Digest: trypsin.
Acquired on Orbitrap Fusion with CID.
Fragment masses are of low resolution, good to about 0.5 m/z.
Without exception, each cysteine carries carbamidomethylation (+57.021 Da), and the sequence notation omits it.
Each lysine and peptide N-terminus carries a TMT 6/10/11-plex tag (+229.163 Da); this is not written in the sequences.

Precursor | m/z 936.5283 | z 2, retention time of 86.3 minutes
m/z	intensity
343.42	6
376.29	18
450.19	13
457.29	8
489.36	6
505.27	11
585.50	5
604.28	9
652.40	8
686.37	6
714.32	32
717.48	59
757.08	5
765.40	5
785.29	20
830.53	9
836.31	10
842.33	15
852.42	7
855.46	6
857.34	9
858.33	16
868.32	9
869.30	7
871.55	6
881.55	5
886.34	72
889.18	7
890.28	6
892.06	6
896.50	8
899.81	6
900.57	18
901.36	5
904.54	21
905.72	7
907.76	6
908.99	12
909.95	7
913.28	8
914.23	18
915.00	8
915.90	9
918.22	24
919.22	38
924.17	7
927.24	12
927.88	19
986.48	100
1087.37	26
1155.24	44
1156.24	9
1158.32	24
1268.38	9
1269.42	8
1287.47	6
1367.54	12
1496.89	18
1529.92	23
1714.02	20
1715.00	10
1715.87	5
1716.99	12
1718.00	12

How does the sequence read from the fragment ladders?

Precursor at m/z 936.5283 and 2+, hence neutral mass 1871.042 Da.

y ladder, starting at 19.018 for water plus a proton, read from the C-terminus:
y1 376.29: +357.27 = K(+229.16)
y2 505.27: +128.98 = E
y3 604.28: +99.01 = V
y4 717.48: +113.20 = L/I
y(n) 986.48: +269.00 = possibly L/I + R (order not shown)
y(n) 1087.37: +100.89 = T
y(n) 1158.32: +70.95 = A
y(n) 1287.47: +129.15 = E
y(n) 1529.92: +242.45 = possibly E + L/I, or N + Q (order not shown)
End of the y ladder to MH+: 342.13 = L/I with the terminal +229.16

We read the b series from the N-terminus, starting from a proton (1.007):
b2 457.29: +456.28 = possibly A + R, or L/I + N, or Q + V, after taking off the terminal +229.16 (order not shown)
b4 714.32: +257.03 = possibly A + W, or C(+57.02) + P, or E + Q, or R + T (order not shown)
b5 785.29: +70.97 = A
b6 886.34: +101.05 = T
b(n) 1155.24: +268.90 = possibly L/I + R (order not shown)
b(n) 1268.38: +113.14 = L/I
b(n) 1367.54: +99.16 = V
b(n) 1496.89: +129.35 = E
End of the b ladder to MH+ - H2O: 357.15 = K(+229.16)

Joining the ladders at b 457.29 and y 1529.92: 114.15 = N
Joining the ladders at b 457.29 and y 1287.47: 128.30 = Q

Reading, N- to C-terminus: LNQEAT(268.90 Da)LVEK (unresolved stretches are given as masses). Read L as L or I.

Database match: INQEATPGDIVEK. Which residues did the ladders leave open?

Gap 268.90 -> PGD (269.101)
Its calculated mass is 1871.041 Da, and the precursor gives 1871.042.

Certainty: confident, 99%
Annotation: 376.29 (y1); 457.29 (b2); 505.27 (y2); 604.28 (y3); 686.37 (a4); 714.32 (b4); 717.48 (y4); 765.40 (y12++); 785.29 (b5); 858.33 (a6); 868.32 (b6-H2O); 871.55 (y6-H2O); 886.34 (b6); 927.24 (p-H2O++); 986.48 (y7); 1087.37 (y8); 1155.24 (b9); 1156.24 (b9 M+1); 1158.32 (y9); 1268.38 (b10); 1269.42 (b10 M+1); 1287.47 (y10); 1367.54 (b11); 1496.89 (b12); 1529.92 (y12)